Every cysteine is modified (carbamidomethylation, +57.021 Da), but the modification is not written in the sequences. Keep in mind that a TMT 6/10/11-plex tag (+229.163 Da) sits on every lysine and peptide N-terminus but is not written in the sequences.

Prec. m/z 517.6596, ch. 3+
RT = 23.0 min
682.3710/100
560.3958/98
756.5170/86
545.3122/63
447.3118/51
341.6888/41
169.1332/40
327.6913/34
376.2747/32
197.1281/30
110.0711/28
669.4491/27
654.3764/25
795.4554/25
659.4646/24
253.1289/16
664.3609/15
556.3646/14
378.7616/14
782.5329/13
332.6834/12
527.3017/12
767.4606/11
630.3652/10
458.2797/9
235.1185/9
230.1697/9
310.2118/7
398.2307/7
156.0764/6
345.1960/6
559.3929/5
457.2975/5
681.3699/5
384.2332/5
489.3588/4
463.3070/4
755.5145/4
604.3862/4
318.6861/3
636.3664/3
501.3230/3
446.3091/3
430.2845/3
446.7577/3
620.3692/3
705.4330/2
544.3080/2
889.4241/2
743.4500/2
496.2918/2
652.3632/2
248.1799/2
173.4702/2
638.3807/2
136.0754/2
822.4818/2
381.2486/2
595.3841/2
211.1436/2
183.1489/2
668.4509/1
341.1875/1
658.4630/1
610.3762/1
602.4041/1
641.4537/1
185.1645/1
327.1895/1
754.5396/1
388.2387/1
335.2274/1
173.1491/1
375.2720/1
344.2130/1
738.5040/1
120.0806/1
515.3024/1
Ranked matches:
  DLSHIPVLAK, 0.99
Chemical formula: C66[13C]8H125N15[15N]2O18
Error: -1.8 ppm
Bond coverage: 9 of 9
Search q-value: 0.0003
Protein match: alpha-glucosidase (CTHT_0031850, G0S4V9)
Protein positions: 582-591
Protein's organism: Chaetomium thermophilum
Neutral mass: 1549.957 Da
Order not shown by the fragments: none
Marked peaks:
y1 376.2747
y2 447.3118
y3 560.3958
y4 659.4646
y5 756.5170
y5++ 378.7616
b1 345.1960
b2 458.2797
b3 545.3122
b4 682.3710
b4++ 341.6888
b5 795.4554
b5++ 398.2307
b6++ 446.7577
b7++ 496.2918
y4-H2O 641.4537
b3-H2O 527.3017
b4-H2O 664.3609
b4-H2O++ 332.6834
a2 430.2845
a4 654.3764
a5 767.4606
internal-PV-CO 169.1332
internal-IP-CO 183.1489
internal-PV 197.1281
internal-IP 211.1436
internal-IPV 310.2118
internal-PVLA 381.2486
imm. H 110.0711
cleaved tag 230.1697

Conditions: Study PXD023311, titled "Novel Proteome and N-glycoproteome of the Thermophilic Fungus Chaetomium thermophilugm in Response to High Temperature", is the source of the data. The sample material stems from Thermochaetoides thermophila. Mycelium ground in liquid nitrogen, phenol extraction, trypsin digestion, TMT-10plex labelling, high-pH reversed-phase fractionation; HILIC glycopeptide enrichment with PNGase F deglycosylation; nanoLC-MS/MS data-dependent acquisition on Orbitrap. Experimental condition: strain: CGMCC 3.17990; material: mycelium; medium: CCM medium; time: 3 days growth; temperature: 30, 50 and 55 °C mixed in one TMT set; fraction: 17. Enzyme: trypsin. Data were collected with HCD fragmentation on Q Exactive Plus.